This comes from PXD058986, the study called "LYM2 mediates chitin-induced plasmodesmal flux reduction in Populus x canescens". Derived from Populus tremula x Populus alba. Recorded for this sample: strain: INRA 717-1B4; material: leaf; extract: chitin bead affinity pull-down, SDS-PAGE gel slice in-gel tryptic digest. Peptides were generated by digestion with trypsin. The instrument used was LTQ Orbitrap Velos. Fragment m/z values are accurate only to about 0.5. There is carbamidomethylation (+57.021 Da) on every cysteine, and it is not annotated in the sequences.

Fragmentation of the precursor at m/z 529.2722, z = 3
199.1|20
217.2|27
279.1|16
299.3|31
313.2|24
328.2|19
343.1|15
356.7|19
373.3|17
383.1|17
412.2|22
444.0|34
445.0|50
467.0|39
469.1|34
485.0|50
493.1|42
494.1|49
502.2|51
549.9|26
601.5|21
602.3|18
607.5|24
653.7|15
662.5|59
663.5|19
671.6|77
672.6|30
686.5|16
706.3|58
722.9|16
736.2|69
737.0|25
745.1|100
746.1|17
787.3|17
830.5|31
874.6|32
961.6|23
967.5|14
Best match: PFGWHSSADVELLK
Posterior probability: 0.99
Mods: none
Monoisotopic mass: 1584.7936 Da
Mass error: +0.7 ppm
Explained intensity: 40%
Bond coverage: 9 of 13
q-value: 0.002
Observed mass: 1584.795 Da
Marked peaks:
217.2 a2
313.2 b5++
356.7 b6++
373.3 y3
493.1 b9++
502.2 y4
549.9 y10++
601.5 y5
607.5 b11++
671.6 y12++
745.1 y13++
787.3 y7
874.6 y8
961.6 y9
967.5 b9-H2O